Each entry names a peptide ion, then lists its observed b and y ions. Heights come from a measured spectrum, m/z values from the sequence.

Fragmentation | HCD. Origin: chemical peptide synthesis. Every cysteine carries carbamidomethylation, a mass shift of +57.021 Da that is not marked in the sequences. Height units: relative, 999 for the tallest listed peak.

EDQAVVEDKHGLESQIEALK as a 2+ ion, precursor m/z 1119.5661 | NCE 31
147.113=235 y1
260.197=59 y2
331.234=411 y3
373.135=470 b3
444.173=999 b4
460.277=411 y4
543.241=940 b5
573.361=118 y5
642.309=411 b6
676.880=59 y12^2+
701.419=59 y6
771.352=59 b7
788.451=294 y7
833.389=118 b15^2+
848.449=294 y15^2+
889.931=118 b16^2+
897.983=294 y16^2+
917.494=118 y8
933.502=176 y17^2+
954.453=176 b17^2+
989.971=411 b18^2+
997.531=411 y18^2+
1014.474=59 b9
1030.578=118 y9
1046.513=235 b19^2+
1055.045=59 y19^2+
1224.658=705 y11
1321.638=118 b12
1352.753=353 y12
1467.780=118 y13
1596.823=59 y14
1695.891=59 y15

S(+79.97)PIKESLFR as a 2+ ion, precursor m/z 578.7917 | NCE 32
175.119=90 y1
322.187=30 y2
378.142=60 b3
390.224=110 y6^2+
435.271=20 y3
446.766=30 y7^2+
495.293=220 y8^2+
522.303=220 y4
651.346=460 y5
779.441=999 y6
892.525=120 y7
989.578=10 y8

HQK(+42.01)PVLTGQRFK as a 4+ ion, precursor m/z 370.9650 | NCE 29
147.113=250 y1
218.619=150 b3^2+
266.125=340 b2
294.181=20 y2
318.185=180 y5^2+
349.210=30 y9^3+
368.709=519 y6^2+
425.251=390 y7^2+
436.230=999 b3
450.282=20 y3
474.785=30 y8^2+
523.311=30 y9^2+
578.341=110 y4
632.352=110 b5
635.362=599 y5
736.410=599 y6
849.494=230 y7
948.562=30 y8